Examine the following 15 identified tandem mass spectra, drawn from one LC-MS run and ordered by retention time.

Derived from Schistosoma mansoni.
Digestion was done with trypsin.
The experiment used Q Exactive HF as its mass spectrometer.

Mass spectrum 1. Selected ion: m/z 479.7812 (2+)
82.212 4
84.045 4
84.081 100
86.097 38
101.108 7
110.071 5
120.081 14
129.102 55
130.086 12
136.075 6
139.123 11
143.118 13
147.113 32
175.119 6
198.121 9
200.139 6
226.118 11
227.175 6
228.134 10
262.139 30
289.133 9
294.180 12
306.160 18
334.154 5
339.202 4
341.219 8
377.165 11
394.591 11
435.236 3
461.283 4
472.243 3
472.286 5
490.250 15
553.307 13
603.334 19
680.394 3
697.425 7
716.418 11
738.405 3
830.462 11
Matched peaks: 147.113 [y1] | 262.139 [y2] | 377.165 [y3] | 490.250 [y4] | 603.334 [y5] | 716.418 [y6] | 830.462 [y7] | 697.425 [b6] | 129.102 [y1-H2O] | 130.086 [y1-NH3] | 472.243 [y4-H2O] | 226.118 [b2-NH3] | 339.202 [b3-NH3] | 680.394 [b6-NH3] | 101.108 [a1] | 341.219 [NIL internal] | 84.081 [imm(K-NH3)] | 86.097 [imm(L/I)]
Proposed sequence: KNILLDDK
Confidence in the match: 99%
Lower-ranked matches: none close
Modifications: none
Formula: C42H75N11O14
Cleavages seen: 7 of 7
Protein match: Succinate--CoA ligase [ADP/GDP-forming] subunit alpha, mitochondrial (G4VI16)
Order not shown by the fragments: none

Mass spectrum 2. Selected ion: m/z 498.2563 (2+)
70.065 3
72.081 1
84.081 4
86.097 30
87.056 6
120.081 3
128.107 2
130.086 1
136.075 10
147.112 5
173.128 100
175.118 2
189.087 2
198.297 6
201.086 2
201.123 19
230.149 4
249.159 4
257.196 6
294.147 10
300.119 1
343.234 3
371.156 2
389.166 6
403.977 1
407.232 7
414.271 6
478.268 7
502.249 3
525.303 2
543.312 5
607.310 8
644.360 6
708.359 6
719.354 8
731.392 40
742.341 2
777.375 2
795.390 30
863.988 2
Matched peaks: 147.112 [y1] | 294.147 [y2] | 407.232 [y3] | 478.268 [y4] | 607.310 [y5] | 708.359 [y6] | 795.390 [y7] | 201.123 [b2] | 130.086 [y1-NH3] | 230.149 [y2-CH4SO] | 343.234 [y3-CH4SO] | 414.271 [y4-CH4SO] | 543.312 [y5-CH4SO] | 644.360 [y6-CH4SO] | 731.392 [y7-CH4SO] | 777.375 [y7-H2O] | 173.128 [a2] | 189.087 [ST internal] | 201.086 [EA internal] | 389.166 [STEA internal] | 84.081 [imm(K-NH3)] | 86.097 [imm(L/I)]
Proposed sequence: SLSTEALM[Oxidation]K
Confidence in the match: 99%
Lower-ranked matches: none close
Modifications: oxidation on M8
Formula: C41H74N10O16S
Cleavages seen: 7 of 8
Protein match: Citrate synthase (A0A3Q0KVH9)
Order not shown by the fragments: S1-L2

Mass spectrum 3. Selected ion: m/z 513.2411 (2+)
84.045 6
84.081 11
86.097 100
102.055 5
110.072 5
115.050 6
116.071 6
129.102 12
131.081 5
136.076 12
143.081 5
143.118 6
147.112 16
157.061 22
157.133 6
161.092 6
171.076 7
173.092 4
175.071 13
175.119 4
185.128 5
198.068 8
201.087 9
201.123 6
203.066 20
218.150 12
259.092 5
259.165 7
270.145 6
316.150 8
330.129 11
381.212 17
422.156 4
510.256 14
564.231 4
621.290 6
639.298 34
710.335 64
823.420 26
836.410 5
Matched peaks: 147.112 [y1] | 218.150 [y2] | 381.212 [y3] | 510.256 [y4] | 639.298 [y5] | 710.335 [y6] | 823.420 [y7] | 203.066 [b2] | 316.150 [b3] | 129.102 [y1-H2O] | 201.123 [y2-NH3] | 621.290 [y5-H2O] | 175.071 [a2] | 157.133 [LA-CO internal] | 173.092 [AE-CO internal] | 185.128 [LA internal] | 201.087 [AE internal] | 259.092 [EE internal] | 330.129 [AEE internal] | 422.156 [EEY internal] | 84.045 [imm(E-H2O)] | 84.081 [imm(K-NH3)] | 86.097 [imm(L/I)] | 102.055 [imm(E)] | 136.076 [imm(Y)]
Proposed sequence: SDLAEEYAK
Confidence in the match: 99%
Lower-ranked matches: none close
Modifications: none
Formula: C44H68N10O18
Cleavages seen: 7 of 8
Protein match: E2 ubiquitin-conjugating enzyme (G4LXI7)
Order not shown by the fragments: S1-D2

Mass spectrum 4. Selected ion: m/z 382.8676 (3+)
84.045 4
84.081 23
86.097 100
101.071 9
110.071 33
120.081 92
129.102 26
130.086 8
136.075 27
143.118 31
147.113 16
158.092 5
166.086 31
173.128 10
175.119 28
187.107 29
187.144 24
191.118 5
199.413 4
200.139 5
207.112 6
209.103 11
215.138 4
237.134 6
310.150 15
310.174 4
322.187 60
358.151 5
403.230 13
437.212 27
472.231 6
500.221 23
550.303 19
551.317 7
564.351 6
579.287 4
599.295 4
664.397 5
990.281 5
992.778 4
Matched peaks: 175.119 [y1] | 322.187 [y2] | 437.212 [y3] | 310.150 [b3] | 158.092 [y1-NH3] | 579.287 [b6-H2O] | 209.103 [AH internal] | 237.134 [HV internal] | 86.097 [imm(L/I)] | 110.071 [imm(H)] | 120.081 [imm(F)]
Proposed sequence: TAHVTSLDFR
Confidence in the match: 99%
Lower-ranked matches: none close
Modifications: none
Formula: C50H79N15O16
Cleavages seen: 4 of 9
Order not shown by the fragments: T1-H3, V4-L7

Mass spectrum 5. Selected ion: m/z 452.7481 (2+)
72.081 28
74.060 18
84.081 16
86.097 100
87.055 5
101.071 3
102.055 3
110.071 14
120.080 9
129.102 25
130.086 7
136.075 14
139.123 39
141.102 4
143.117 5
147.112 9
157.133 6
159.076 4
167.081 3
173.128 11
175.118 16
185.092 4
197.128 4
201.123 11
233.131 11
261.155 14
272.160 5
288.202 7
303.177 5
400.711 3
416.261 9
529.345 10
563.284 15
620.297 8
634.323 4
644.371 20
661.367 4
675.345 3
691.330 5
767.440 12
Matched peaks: 175.118 [y1] | 303.177 [y2] | 416.261 [y3] | 529.345 [y4] | 644.371 [y5] | 197.128 [b2-CH4SO] | 233.131 [a2] | 86.097 [imm(L/I)] | 101.071 [imm(Q)]
Proposed sequence: M[Oxidation]LDLIQR
Confidence in the match: 99%
Lower-ranked matches: none close
Modifications: oxidation on M1
Formula: C38H69N11O12S
Cleavages seen: 5 of 6
Protein match: Short neuropeptide F (A0A3Q0KLH1)
Order not shown by the fragments: M1-L2

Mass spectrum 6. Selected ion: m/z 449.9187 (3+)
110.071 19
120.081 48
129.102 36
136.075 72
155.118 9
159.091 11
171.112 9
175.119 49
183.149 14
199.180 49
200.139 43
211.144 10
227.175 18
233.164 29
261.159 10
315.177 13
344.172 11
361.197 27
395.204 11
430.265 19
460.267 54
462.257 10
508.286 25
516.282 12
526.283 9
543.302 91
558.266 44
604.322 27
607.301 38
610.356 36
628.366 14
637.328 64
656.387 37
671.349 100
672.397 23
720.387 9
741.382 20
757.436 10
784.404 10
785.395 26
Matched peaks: 175.119 [y1] | 361.197 [y2] | 460.267 [y3] | 607.301 [y4] | 720.387 [y5] | 430.265 [b4] | 628.366 [b6] | 344.172 [y2-NH3] | 543.302 [y4-CH4SO] | 656.387 [y5-CH4SO] | 757.436 [y6-CH4SO] | 610.356 [b6-H2O] | 159.091 [imm(W)]
Proposed sequence: KITSPTLM[Oxidation]VWR
Confidence in the match: 99%
Lower-ranked matches: none close
Modifications: oxidation on M8
Formula: C61H102N16O16S
Cleavages seen: 6 of 10
Order not shown by the fragments: K1-S4, P5-T6

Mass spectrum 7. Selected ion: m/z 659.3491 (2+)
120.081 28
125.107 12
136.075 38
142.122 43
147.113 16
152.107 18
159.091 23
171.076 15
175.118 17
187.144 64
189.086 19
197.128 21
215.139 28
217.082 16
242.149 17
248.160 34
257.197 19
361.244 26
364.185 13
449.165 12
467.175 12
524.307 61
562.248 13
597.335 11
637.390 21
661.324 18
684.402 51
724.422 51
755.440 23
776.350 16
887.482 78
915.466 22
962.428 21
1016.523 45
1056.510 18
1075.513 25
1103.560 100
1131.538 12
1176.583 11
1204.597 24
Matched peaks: 147.113 [y1] | 248.160 [y2] | 361.244 [y3] | 524.307 [y4] | 637.390 [y5] | 724.422 [y6] | 887.482 [y7] | 1016.523 [y8] | 1103.560 [y9] | 1204.597 [y10] | 215.139 [b2] | 197.128 [b2-H2O] | 187.144 [a2] | 171.076 [TS-H2O internal] | 189.086 [TS internal] | 217.082 [SE internal] | 364.185 [YSI internal] | 467.175 [SEYS internal] | 136.075 [imm(Y)]
Proposed sequence: LTSEYSIYLTK
Confidence in the match: 99%
Lower-ranked matches: none close
Modifications: none
Formula: C61H96N12O20
Cleavages seen: 10 of 10
Protein match: Aspartate aminotransferase (A0A3Q0KGY5)
Order not shown by the fragments: none
Another precursor seems to contribute: LQLWDTAGQER (2+), giving 175.118 [y1] | 242.149 [b2] | 661.324 [y6] | 776.350 [y7] | 962.428 [y8] | 1075.513 [y9]

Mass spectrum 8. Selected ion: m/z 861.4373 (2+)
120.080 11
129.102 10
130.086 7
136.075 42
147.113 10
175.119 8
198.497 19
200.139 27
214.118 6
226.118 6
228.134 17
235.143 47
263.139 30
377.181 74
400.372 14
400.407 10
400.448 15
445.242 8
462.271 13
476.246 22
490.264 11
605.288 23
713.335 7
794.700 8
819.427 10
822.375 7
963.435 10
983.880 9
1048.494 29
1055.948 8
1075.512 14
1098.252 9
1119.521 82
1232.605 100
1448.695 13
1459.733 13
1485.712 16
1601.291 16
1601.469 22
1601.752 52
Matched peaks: 147.113 [y1] | 476.246 [y5] | 605.288 [y6] | 819.427 [y8] | 1048.494 [y10] | 1119.521 [y11] | 1232.605 [y12] | 1459.733 [y14] | 263.139 [b2] | 377.181 [b3] | 490.264 [b4] | 129.102 [y1-H2O] | 130.086 [y1-NH3] | 235.143 [a2] | 462.271 [a4] | 200.139 [NI-CO internal] | 214.118 [VN internal] | 228.134 [NI internal] | 136.075 [imm(Y)]
Proposed sequence: YVNILANDTIESGANK
Confidence in the match: 99%
Lower-ranked matches: none close
Modifications: none
Formula: C74H120N20O27
Cleavages seen: 9 of 15
Protein match: Rgpr-related (A0A3Q0KKE7)
Order not shown by the fragments: Y1-V2, N7-D8, T9-I10, S12-N15

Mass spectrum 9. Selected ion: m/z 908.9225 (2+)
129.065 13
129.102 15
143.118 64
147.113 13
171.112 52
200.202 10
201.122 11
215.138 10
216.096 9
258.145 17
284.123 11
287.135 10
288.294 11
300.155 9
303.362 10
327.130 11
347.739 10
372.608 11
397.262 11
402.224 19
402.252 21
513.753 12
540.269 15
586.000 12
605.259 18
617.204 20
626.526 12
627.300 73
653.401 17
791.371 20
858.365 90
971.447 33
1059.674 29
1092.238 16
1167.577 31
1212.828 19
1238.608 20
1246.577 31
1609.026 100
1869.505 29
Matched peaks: 147.113 [y1] | 540.269 [y4] | 627.300 [y5] | 858.365 [y7] | 971.447 [y8] | 171.112 [b2] | 300.155 [b3] | 129.102 [y1-H2O] | 258.145 [y2-H2O] | 1167.577 [y10-CH4SO] | 1238.608 [y11-CH4SO] | 143.118 [a2] | 287.135 [SQA internal]
Proposed sequence: GIESQAM[Oxidation]LLC[Carbamidomethyl]ASYTEK
Confidence in the match: 90%
Lower-ranked matches: none close
Modifications: oxidation on M7 and carbamidomethylation on C10
Formula: C76H125N19O28S2
Cleavages seen: 7 of 15
Protein match: Tyrosine--tRNA ligase (A0A3Q0KLH2)
Order not shown by the fragments: G1-I2, S4-L8, C10-A11, Y13-E15

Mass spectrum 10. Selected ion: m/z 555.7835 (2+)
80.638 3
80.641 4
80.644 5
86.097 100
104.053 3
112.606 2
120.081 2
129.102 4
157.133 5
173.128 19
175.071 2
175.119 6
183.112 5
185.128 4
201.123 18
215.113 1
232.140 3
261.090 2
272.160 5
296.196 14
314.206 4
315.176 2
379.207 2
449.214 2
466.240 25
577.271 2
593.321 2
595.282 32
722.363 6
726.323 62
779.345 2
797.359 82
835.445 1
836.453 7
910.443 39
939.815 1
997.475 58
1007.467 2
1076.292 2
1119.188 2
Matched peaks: 175.119 [y1] | 232.140 [y2] | 379.207 [y3] | 466.240 [y4] | 595.282 [y5] | 726.323 [y6] | 797.359 [y7] | 910.443 [y8] | 997.475 [y9] | 201.123 [b2] | 314.206 [b3] | 215.113 [y2-NH3] | 449.214 [y4-NH3] | 577.271 [y5-H2O] | 779.345 [y7-H2O] | 183.112 [b2-H2O] | 296.196 [b3-H2O] | 173.128 [a2] | 157.133 [LA-CO internal] | 185.128 [LA internal] | 261.090 [ME internal] | 272.160 [SLA internal] | 86.097 [imm(L/I)] | 104.053 [imm(M)] | 120.081 [imm(F)]
Proposed sequence: ISLAMESFGR
Confidence in the match: 99%
Lower-ranked matches: none close
Modifications: none
Formula: C48H79N13O15S
Cleavages seen: 9 of 9
Protein match: T-complex protein 1 subunit beta (G4VQK1)
Order not shown by the fragments: none

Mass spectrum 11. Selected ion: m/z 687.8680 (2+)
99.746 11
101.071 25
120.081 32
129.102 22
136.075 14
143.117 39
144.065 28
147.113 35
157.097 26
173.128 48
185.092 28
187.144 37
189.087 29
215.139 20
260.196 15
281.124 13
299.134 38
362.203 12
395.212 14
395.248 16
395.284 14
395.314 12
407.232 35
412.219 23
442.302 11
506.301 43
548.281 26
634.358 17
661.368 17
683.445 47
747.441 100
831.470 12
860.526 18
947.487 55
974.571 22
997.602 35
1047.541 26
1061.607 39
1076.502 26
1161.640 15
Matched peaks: 147.113 [y1] | 260.196 [y2] | 407.232 [y3] | 506.301 [y4] | 634.358 [y5] | 747.441 [y6] | 860.526 [y7] | 974.571 [y8] | 1061.607 [y9] | 129.102 [y1-H2O] | 442.302 [y4-CH4SO] | 683.445 [y6-CH4SO] | 997.602 [y9-CH4SO] | 189.087 [a2] | 281.124 [PSN-H2O internal] | 299.134 [PSN internal] | 412.219 [PSNL internal] | 101.071 [imm(Q)]
Proposed sequence: DTPSNLLQVM[Oxidation]LK
Confidence in the match: 99%
Lower-ranked matches: none close
Modifications: oxidation on M10
Formula: C59H103N15O20S
Cleavages seen: 9 of 11
Order not shown by the fragments: D1-P3

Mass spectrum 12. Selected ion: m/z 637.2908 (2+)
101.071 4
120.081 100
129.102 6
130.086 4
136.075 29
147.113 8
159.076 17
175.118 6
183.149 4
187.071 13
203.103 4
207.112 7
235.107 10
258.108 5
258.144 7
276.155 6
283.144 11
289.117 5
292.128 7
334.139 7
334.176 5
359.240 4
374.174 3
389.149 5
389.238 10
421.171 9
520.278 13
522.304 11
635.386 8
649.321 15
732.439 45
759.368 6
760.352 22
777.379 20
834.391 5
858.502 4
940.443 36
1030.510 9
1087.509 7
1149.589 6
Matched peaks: 147.113 [y1] | 276.155 [y2] | 389.238 [y3] | 520.278 [y4] | 649.321 [y5] | 777.379 [y6] | 940.443 [y7] | 1087.509 [y8] | 187.071 [b2] | 334.139 [b3] | 129.102 [y1-H2O] | 130.086 [y1-NH3] | 258.144 [y2-H2O] | 759.368 [y6-H2O] | 760.352 [y6-NH3] | 159.076 [a2] | 258.108 [QE internal] | 292.128 [YQ internal] | 374.174 [EML internal] | 389.149 [QEM internal] | 421.171 [YQE internal] | 101.071 [imm(Q)] | 120.081 [imm(F)] | 136.075 [imm(Y)]
Proposed sequence: DAFYQEMLEK
Confidence in the match: 99%
Lower-ranked matches: none close
Modifications: none
Formula: C57H84N12O19S
Cleavages seen: 8 of 9
Order not shown by the fragments: D1-A2
Another precursor seems to contribute: YAVVGGITSSNEPLYIAR (3+), giving 175.118 [y1] | 235.107 [b2] | 334.176 [b3] | 359.240 [y3] | 522.304 [y4] | 635.386 [y5] | 732.439 [y6] | 1149.589 [y10]

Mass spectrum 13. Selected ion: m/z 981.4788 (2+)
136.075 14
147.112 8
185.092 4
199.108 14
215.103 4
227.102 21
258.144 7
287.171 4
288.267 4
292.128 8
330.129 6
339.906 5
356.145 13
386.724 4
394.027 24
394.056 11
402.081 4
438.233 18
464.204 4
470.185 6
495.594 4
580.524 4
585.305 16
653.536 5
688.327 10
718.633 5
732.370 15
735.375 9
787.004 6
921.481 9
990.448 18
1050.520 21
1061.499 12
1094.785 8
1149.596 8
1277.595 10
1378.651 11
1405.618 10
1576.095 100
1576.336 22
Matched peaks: 735.375 [y6] | 921.481 [y8] | 1050.520 [y9] | 1149.596 [y10] | 1378.651 [y12]
Proposed sequence: LQNDLDNVESVQADFVR
Confidence in the match: 90%
Lower-ranked matches: none close
Modifications: none
Formula: C83H132N24O31
Cleavages seen: 5 of 16
Order not shown by the fragments: L1-L5, D6-N7, S10-V11, Q12-R17
Another precursor seems to contribute: VDDPEENTAEEFFYQK (2+), giving 147.112 [y1] | 215.103 [b2] | 330.129 [b3] | 438.233 [y3] | 585.305 [y4] | 732.370 [y5] | 1061.499 [y8] | 1405.618 [y11]

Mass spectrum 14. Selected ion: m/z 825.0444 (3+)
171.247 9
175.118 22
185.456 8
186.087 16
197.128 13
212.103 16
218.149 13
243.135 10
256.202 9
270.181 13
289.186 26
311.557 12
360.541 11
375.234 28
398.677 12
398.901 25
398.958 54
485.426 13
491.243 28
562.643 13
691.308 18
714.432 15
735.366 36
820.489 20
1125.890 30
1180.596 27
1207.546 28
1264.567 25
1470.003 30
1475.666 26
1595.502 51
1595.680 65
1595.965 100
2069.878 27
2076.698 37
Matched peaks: 218.149 [y2] | 289.186 [y3] | 491.243 [y5] | 735.366 [y7] | 1207.546 [y11] | 1264.567 [y12] | 1475.666 [y14] | 2069.878 [b19]
Proposed sequence: YFGPYAEAVPNGPSC[Carbamidomethyl]QMLSDAAK
Confidence in the match: 90%
Lower-ranked matches: none close
Modifications: carbamidomethylation on C15
Formula: C109H161N27O35S2
Cleavages seen: 8 of 22
Protein match: omega-amidase (A0A5K4F420)
Order not shown by the fragments: Y1-V9, P10-N11, P13-Q16, M17-L18, A22-K23

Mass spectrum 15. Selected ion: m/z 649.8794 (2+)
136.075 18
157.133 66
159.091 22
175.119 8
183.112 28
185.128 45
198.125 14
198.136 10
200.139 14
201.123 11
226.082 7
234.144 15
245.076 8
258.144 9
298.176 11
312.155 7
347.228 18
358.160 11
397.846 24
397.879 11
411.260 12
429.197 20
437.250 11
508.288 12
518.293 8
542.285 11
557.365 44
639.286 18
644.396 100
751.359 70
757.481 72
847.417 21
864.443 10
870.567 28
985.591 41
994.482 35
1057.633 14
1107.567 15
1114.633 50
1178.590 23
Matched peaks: 234.144 [y2] | 347.228 [y3] | 557.365 [y5] | 644.396 [y6] | 757.481 [y7] | 870.567 [y8] | 985.591 [y9] | 1114.633 [y10] | 185.128 [b2] | 429.197 [b4] | 542.285 [b5] | 157.133 [a2] | 183.112 [IS-H2O internal] | 201.123 [IS internal] | 245.076 [ED internal] | 298.176 [ISP internal] | 358.160 [LED internal] | 411.260 [LISP internal]
Proposed sequence: ALEDLISPIISK
Confidence in the match: 99%
Lower-ranked matches: none close
Modifications: none
Formula: C59H103N13O19
Cleavages seen: 8 of 11
Protein match: Mannose-P-dolichol utilization defect 1 protein homolog (A0A3Q0KQK4)
Order not shown by the fragments: A1-L2, P8-I9, S11-K12
Another precursor seems to contribute: QVNEWIALFDVDKDQK (3+), giving 518.293 [y4] | 847.417 [y7] | 994.482 [y8] | 1107.567 [y9]